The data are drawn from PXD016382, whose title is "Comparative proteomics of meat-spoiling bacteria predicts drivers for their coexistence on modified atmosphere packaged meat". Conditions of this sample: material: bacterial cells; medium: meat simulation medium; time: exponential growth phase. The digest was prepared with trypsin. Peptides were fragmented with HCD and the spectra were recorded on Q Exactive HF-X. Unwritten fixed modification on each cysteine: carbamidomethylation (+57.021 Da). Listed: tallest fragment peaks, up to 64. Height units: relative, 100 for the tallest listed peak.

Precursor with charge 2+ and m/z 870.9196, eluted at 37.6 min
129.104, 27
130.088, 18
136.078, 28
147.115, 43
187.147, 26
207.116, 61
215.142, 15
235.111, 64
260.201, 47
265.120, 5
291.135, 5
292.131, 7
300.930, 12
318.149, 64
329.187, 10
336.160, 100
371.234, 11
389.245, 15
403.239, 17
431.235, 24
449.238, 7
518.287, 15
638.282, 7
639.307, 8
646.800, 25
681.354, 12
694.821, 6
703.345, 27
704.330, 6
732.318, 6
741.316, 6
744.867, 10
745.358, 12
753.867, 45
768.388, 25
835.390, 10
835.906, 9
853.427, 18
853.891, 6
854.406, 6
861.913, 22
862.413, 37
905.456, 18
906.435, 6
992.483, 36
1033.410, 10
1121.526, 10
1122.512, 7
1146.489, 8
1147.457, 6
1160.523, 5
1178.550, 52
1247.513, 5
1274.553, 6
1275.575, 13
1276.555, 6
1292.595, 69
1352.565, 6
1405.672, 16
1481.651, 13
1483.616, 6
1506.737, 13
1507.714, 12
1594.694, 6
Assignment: AYTINGESHSYEELK (confident)
PTMs: none | Molecular formula: C76H113N19O28 | Error: +14.0 ppm | Bonds covered: 14 of 14 | Taxon: Brochothrix thermosphacta | Order not fixed by the main ion series: none
Assignments: 147.115 y1, 260.201 y2, 389.245 y3, 518.287 y4, 681.354 y5, 768.388 y6, 905.456 y7, 992.483 y8, 1121.526 y9, 1178.550 y10, 1292.595 y11, 646.800 y11++, 1405.672 y12, 703.345 y12++, 1506.737 y13, 753.867 y13++, 835.390 y14++, 235.111 b2, 336.160 b3, 1481.651 b13, 741.316 b13++, 129.104 y1-H2O, 130.088 y1-NH3, 371.234 y3-H2O, 1160.523 y10-H2O, 1275.575 y11-NH3, 638.282 y11-NH3++, 694.821 y12-NH3++, 744.867 y13-H2O++, 745.358 y13-NH3++, 318.149 b3-H2O, 431.235 b4-H2O, 207.116 a2, 861.913 p-H2O++, 862.413 p-NH3++, 187.147 TI-CO internal, 215.142 TI internal, 265.120 YT internal, 329.187 TIN internal, 136.078 immonium Y